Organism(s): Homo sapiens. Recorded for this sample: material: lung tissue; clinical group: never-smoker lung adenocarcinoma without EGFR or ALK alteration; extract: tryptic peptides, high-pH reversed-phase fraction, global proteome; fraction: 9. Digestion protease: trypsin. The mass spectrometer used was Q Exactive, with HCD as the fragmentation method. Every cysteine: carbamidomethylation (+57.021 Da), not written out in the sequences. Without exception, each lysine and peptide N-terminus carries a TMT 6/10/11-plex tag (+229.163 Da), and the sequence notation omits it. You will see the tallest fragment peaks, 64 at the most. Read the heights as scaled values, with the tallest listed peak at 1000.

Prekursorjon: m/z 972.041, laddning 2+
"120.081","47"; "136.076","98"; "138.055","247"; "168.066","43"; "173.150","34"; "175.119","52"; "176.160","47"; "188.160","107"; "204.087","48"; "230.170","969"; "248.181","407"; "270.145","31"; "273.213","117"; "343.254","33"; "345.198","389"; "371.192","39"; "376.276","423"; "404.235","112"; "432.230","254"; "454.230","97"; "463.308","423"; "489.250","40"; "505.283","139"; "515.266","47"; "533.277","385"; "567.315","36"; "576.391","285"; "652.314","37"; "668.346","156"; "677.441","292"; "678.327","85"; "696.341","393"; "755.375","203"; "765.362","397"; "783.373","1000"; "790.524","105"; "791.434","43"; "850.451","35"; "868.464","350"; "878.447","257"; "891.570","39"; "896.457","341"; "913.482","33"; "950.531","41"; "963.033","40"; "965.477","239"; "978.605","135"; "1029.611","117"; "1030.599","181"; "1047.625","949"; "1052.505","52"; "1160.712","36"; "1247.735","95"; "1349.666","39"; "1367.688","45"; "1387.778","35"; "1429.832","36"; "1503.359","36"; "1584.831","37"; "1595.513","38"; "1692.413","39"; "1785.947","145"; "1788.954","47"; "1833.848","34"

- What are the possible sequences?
  1. DSTYSLS[-18.0106]STLTLSK | 90%

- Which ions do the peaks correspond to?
  - b5, 783.373
- cleaved tag, 230.170
- y8, 1047.625
- y2, 463.308
- y1, 376.276
- b5-18, 765.362
- b4, 696.341
- b1, 345.198
- b3, 533.277
- a6, 868.464
- b6, 896.457
- y4, 677.441
- y3, 576.391
- b6-18, 878.447
- b2, 432.230
- b7, 965.477
- a5, 755.375
- y8-17, 1030.599
- a4, 668.346
- a3, 505.283
- y7, 978.605
- y8-18, 1029.611
- a2, 404.235
- y5, 790.524
- imm. Y, 136.076
- y10, 1247.735
- b4-18, 678.327
- b8, 1052.505
- b3-18, 515.266
- b11, 1367.688
- y13-17^2, 791.434
- parent-18^2, 963.033
- y6, 891.570
- int(LS[-18.0106]ST), 371.192
- y9, 1160.712
- int(SLS[-18.0106]), 270.145

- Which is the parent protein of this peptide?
  Immunoglobulin kappa constant (IGKC, P01834), residues 63 to 76; it is shared, with other genes numbering 1.

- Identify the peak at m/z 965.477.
  m/z 965.477 is b7: the first 7 residues (DSTYSLS), charge 1+.